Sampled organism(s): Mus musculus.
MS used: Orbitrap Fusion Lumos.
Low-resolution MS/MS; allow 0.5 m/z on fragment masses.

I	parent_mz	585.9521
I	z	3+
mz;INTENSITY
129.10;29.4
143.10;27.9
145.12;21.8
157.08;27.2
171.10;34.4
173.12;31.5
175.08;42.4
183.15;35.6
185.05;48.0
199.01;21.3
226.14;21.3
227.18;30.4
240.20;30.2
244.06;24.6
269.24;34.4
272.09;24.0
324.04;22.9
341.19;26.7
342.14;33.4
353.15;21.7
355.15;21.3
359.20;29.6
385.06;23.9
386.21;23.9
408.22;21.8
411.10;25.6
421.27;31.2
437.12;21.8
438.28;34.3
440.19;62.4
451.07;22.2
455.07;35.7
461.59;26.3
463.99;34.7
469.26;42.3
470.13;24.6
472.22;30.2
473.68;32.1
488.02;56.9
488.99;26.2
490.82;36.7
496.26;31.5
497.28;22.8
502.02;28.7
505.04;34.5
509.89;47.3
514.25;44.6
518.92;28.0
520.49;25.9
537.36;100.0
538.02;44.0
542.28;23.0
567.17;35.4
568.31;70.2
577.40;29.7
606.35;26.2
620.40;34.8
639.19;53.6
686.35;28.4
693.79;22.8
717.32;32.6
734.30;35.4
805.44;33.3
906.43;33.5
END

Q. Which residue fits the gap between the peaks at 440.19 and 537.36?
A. Subtraction gives 97.17, which matches the residue mass of proline (P) (97.05).

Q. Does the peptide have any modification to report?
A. Yes. Present: phosphorylation on S11.

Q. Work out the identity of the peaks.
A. 175.08 y1 | 272.09 y2 | 440.19 y4 | 537.36 y5 | 269.24 y5^2 | 171.10 b2 | 639.19 b6 | 157.08 y1-18 | 606.35 y6-98 | 686.35 y6-18 | 693.79 b14-98^2 | 143.10 a2 | 240.20 a3

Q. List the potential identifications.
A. VAPENQLTAQS[+79.9663]PPAPR
Conf.: 0.98

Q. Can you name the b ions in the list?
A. b2 and b6.

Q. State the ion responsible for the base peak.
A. m/z 537.36 is due to y5, that is, the last 5 residues (PPAPR), charge 1+.